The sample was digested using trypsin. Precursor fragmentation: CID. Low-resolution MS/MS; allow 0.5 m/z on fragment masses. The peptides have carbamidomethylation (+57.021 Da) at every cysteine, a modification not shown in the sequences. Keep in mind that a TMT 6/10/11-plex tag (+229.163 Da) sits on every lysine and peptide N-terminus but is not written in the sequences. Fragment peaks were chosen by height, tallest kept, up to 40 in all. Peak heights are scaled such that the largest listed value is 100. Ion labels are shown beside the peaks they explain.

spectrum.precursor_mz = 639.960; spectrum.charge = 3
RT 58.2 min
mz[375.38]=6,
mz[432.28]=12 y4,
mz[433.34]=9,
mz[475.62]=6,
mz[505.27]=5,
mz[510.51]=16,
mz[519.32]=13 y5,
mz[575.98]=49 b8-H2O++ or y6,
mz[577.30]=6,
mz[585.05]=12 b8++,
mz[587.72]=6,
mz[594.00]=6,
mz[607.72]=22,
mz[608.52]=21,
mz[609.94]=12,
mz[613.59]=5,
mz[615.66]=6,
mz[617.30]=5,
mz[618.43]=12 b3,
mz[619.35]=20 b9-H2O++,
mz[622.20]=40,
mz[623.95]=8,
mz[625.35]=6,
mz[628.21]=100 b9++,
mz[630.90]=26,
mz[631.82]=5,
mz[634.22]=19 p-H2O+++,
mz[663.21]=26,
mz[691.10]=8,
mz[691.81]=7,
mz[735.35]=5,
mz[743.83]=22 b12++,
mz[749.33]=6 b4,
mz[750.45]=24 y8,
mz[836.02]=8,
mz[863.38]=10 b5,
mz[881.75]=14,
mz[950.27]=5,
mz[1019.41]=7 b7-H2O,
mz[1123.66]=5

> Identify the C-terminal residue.
Residue: arginine (R).

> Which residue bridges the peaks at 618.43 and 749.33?
Between the peaks lies a gap of 130.90, matching methionine (M), for which the residue mass is 131.04.

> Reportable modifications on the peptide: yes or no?
None.

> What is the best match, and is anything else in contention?
* EQMMNSSMSSGSGSLR (confidence 99%)

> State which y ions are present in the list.
y4, y5 and y8.

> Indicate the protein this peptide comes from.
Disks large homolog 3 (DLG3, Q92796, Homo sapiens), residues 482 to 497; number of other genes with the same peptide: 1.